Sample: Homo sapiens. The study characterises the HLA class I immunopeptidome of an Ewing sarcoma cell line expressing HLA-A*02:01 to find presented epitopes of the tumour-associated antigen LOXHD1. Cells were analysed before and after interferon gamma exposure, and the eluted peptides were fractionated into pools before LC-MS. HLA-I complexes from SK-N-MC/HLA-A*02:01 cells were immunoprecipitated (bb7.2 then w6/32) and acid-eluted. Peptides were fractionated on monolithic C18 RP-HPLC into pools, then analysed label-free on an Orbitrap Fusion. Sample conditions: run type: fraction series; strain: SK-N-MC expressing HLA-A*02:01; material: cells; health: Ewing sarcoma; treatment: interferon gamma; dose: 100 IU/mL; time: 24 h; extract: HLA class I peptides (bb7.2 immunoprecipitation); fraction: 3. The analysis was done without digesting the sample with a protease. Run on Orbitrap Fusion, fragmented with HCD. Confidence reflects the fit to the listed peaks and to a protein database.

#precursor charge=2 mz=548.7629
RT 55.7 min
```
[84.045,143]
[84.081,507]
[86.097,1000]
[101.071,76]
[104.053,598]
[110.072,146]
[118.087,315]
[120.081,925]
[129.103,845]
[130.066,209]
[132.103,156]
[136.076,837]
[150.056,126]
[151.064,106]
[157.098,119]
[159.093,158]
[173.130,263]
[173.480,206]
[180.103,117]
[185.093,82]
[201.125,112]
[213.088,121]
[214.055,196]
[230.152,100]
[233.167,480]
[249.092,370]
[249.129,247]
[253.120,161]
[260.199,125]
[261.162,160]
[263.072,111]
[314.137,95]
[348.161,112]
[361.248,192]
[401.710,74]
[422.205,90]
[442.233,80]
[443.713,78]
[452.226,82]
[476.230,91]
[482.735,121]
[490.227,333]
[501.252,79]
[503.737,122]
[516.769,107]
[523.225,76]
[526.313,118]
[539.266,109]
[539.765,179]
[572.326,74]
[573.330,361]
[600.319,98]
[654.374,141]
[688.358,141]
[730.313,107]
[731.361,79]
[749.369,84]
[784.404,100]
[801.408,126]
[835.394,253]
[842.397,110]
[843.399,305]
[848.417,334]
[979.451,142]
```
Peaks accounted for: 84.045 [imm. E-H2O], 84.081 [imm. K-NH3], 104.053 [imm. M], 118.087 [y1], 159.093 [imm. W], 173.130 [a2], 201.125 [b2], 249.129 [y2], 348.161 [b3], 490.227 [b8²⁺], 516.769 [p-CH4SO²⁺], 539.765 [p-H2O²⁺], 731.361 [y6-H2O], 749.369 [y6], 784.404 [b7-CH4SO], 979.451 [b8]
Sequences that fit:
  TVM[+15.9949]KEGWMV	45%
  TM[+15.9949]VKEGWMV	15%
Precursor neutral mass: 1095.511 Da